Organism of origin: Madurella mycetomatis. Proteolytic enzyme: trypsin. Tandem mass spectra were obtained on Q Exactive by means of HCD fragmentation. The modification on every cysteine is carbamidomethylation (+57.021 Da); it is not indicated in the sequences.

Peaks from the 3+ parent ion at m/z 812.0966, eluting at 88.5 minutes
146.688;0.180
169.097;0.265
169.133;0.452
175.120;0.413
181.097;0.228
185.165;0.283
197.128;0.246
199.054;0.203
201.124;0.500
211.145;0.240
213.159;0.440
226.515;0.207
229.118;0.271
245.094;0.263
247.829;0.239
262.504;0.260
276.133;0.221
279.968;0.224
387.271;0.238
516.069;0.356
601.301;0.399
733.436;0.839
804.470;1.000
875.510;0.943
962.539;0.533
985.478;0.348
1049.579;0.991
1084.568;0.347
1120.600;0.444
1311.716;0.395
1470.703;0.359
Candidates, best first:
1. LVSENNFPTAAGLASSAAGFAALVR | 0.90
Formula: C108H172N30O34
Monoisotopic mass: 2433.2652 Da
Error: +1.1 ppm
Explained intensity: 54%
Bond coverage: 9 of 24
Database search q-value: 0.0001
Observed mass: 2433.268 Da
What each peak is: y1 175.12 | y3 387.27 | y7 733.44 | y8 804.47 | y9 875.51 | y10 962.54 | y11 1049.58 | y12 1120.60 | b2 213.16 | b9-NH3 985.48 | a2 185.17 | int(AGF) 276.13